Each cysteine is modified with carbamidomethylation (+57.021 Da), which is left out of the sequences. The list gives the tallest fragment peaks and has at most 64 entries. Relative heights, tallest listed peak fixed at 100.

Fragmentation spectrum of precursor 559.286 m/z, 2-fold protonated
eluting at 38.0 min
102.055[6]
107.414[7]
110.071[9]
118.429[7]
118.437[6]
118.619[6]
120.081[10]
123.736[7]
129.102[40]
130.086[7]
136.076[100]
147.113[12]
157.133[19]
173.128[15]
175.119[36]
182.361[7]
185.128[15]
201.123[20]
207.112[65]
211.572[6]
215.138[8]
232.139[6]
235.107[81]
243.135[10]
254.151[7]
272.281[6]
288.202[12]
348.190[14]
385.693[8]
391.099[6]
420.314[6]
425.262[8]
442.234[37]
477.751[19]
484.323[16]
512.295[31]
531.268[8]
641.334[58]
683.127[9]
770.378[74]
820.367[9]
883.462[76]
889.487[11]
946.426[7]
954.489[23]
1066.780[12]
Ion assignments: 102.055 immonium E, 110.071 immonium H, 136.076 immonium Y, 157.133 int(AL-28), 175.119 y1, 185.128 int(AL), 207.112 a2, 215.138 int(LE-28), 235.107 b2, 243.135 int(LE), 288.202 y2, 348.190 b3, 385.693 y6^2, 425.262 y3, 442.234 y7^2, 477.751 y8^2, 512.295 y4, 641.334 y5, 770.378 y6, 883.462 y7
Proposed peptide: YALEESHLR
Estimated confidence: confident
Elemental formula: C49H76N14O16 | Cleavages seen: 8 of 8

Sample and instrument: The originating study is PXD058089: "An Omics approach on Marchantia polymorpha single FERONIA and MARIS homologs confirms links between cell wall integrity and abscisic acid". Species sampled: Marchantia polymorpha. The protein sample was treated with trypsin for digestion. Note that the data were acquired on Q Exactive Plus with HCD fragmentation.